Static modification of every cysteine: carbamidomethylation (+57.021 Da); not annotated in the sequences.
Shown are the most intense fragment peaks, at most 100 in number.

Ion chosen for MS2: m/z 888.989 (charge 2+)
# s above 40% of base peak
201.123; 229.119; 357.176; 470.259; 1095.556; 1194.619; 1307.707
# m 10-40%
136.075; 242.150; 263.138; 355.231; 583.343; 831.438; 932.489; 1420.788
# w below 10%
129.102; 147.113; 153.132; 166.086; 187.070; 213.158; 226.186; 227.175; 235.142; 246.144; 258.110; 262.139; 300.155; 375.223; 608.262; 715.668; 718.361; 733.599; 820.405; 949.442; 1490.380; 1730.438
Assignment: DIQLLVYTIDDLIDK (confidence 99%)
Modifications: none
Chemical formula: C81H133N17O27
Monoisotopic mass: 1775.9557 Da
Backbone bonds with an ion: 11 of 14
Source protein: Palmitoyl-protein thioesterase ABHD10, mitochondrial (ABHD10, Q9NUJ1)
Taxon: Homo sapiens
Observed mass: 1775.963 Da
Residues whose order the peaks leave open: D1-I2, D10-L12
Fragment annotation: 147.11 = y1 | 262.14 = y2 | 375.22 = y3 | 718.36 = y6 | 831.44 = y7 | 932.49 = y8 | 1095.56 = y9 | 1194.62 = y10 | 1307.71 = y11 | 1420.79 = y12 | 229.12 = b2 | 357.18 = b3 | 470.26 = b4 | 583.34 = b5 | 129.10 = y1-H2O | 201.12 = a2 | 213.16 = int LV | 227.18 = int LL | 235.14 = int VY-CO | 242.15 = int IQ | 263.14 = int VY | 355.23 = int IQL | 136.08 = Y immonium

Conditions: The biological material was derived from Homo sapiens. The sample: strain: HCA2-hTert; material: primary fibroblasts; genotype: ATG7 knockout; treatment: heavy SILAC labeling (13C6 Arg, 13C6 Lys); time: 6 days of labeling; medium: SILAC MEM with 15% dialyzed FBS; setting: confluent quiescent culture. Fragmented using HCD.